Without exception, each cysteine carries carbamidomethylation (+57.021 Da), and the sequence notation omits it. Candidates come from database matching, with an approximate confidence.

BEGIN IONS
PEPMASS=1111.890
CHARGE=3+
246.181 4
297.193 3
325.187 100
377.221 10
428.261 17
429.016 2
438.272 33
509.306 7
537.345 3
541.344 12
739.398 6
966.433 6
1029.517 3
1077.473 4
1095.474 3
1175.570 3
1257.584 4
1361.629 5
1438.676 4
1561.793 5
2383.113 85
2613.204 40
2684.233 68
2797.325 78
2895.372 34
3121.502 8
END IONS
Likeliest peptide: IVPQVIATEPGEIDRFMASAIESGCEGVMVK [0.90]
Modified residues: only the fixed ones
Molecular formula: C144H237N37O47S3
Calculated monoisotopic mass: 3332.6455 Da
Bond coverage: 10 of 30
Species: Nitrososphaera viennensis
Neutral mass: 3332.648 Da
Residues whose order the peaks leave open: I1-V2, P3-Q4, T8-E9, P10-I21, S23-V28, V30-K31
Assigned peaks: 246.18 = y2, 325.19 = internal VPQ, 377.22 = y3, 438.27 = b4, 509.31 = internal PQVIA, 537.35 = b5, 966.43 = y9, 1077.47 = y10-H2O, 1095.47 = y10, 2383.11 = y22, 2613.20 = y24, 2684.23 = y25, 2797.33 = y26, 3121.50 = y29

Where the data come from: Source organism: Nitrososphaera viennensis EN76. Recorded for this sample: strain: EN76; material: cells; treatment: copper limitation (TETA chelator); time: 13 days; extract: TRIzol protein extract. The peptides result from digestion with trypsin. What were the spectra measured on? Q Exactive Plus. Multiply charged fragments may be listed at their singly charged m/z, since the data were charge-deconvoluted.